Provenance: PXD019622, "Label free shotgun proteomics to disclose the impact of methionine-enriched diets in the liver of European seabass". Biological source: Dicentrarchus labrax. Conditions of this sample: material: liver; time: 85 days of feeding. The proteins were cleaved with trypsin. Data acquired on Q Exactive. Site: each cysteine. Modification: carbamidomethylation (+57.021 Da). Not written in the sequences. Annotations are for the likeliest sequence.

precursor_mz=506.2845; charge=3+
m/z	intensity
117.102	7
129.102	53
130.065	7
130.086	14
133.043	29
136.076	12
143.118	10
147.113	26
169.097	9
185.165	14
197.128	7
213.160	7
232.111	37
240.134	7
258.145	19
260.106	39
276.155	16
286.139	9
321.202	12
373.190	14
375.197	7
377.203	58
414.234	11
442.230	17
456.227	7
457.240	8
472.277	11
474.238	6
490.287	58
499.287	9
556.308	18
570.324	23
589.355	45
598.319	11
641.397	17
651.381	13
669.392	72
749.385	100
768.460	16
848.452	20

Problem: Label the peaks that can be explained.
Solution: 147.113 -> y1 +K | 276.155 -> y2 +E | 377.203 -> y3 +T | 490.287 -> y4 +L | 589.355 -> y5 +V | 749.385 -> y6 +C | 375.197 -> y6 2+ | 848.452 -> y7 +V | 499.287 -> b5 | 556.308 -> b6 +G | 669.392 -> b7 +L | 768.460 -> b8 +V | 129.102 -> y1-H2O | 130.086 -> y1-NH3 | 258.145 -> y2-H2O | 472.277 -> y4-H2O | 651.381 -> b7-H2O | 641.397 -> a7 | 185.165 -> internal LV-CO | 213.160 -> internal LV | 232.111 -> internal VC-CO | 260.106 -> internal VC | 286.139 -> internal DGL | 373.190 -> internal LVC | 474.238 -> internal CVLT | 133.043 -> immonium C(cam)

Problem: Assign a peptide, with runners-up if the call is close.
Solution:
- VKGVDGLVCVLTEK (0.99)